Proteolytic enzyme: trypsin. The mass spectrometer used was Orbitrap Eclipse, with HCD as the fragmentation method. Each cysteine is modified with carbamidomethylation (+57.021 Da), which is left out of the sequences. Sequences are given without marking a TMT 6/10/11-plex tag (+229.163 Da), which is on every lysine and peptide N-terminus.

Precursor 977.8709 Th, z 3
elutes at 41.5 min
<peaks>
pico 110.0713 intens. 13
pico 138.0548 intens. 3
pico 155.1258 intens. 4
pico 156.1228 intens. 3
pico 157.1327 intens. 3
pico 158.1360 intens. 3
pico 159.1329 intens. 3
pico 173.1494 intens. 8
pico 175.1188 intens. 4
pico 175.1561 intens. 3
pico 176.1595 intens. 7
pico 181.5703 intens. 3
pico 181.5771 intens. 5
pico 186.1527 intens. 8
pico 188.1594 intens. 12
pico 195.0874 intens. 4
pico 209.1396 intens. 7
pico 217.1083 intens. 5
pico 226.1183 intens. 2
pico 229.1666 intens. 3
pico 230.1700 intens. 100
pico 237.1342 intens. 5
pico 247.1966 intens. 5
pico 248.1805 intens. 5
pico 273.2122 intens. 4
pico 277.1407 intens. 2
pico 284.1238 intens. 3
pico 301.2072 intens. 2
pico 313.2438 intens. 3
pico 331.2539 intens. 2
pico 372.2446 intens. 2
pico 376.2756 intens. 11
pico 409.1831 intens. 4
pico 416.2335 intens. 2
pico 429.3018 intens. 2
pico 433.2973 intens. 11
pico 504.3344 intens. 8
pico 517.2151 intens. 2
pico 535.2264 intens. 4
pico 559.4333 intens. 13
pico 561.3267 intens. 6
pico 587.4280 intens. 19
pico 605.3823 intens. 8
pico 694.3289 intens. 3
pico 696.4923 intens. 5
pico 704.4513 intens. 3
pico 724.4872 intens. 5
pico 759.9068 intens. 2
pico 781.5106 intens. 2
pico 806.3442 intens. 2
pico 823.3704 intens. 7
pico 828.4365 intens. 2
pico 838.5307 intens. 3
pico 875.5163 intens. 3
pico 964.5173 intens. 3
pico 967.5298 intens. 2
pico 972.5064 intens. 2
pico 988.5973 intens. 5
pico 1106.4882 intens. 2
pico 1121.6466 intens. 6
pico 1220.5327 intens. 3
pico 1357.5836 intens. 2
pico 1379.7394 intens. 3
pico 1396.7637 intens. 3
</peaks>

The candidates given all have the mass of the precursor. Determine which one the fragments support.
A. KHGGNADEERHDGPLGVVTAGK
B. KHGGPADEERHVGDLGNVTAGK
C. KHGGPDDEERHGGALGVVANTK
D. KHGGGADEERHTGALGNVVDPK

Which one? B, KHGGPADEERHVGDLGNVTAGK. Matched b and y ions by option: 9 for A, 16 for B, 5 for C and 5 for D.

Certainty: high, 99%
Labelled peaks: 230.1700 = intact tag, 587.4280 = b1, 559.4333 = a1, 110.0713 = imm(H), 376.2756 = y1, 433.2973 = y2, 605.3823 = y4, 504.3344 = y3, 1121.6466 = b7, 561.3267 = b7²⁺, 988.5973 = y8, 696.4923 = a2, 724.4872 = b2, 409.1831 = internal-HVGD, 838.5307 = b4, 1379.7394 = b9, 1396.7637 = y12, 704.4513 = y5, 284.1238 = internal-PAD, 875.5163 = y7, 781.5106 = b3, 226.1183 = internal-GPA, 828.4365 = b11-NH3²⁺, 759.9068 = b10-NH3²⁺, 972.5064 = b14²⁺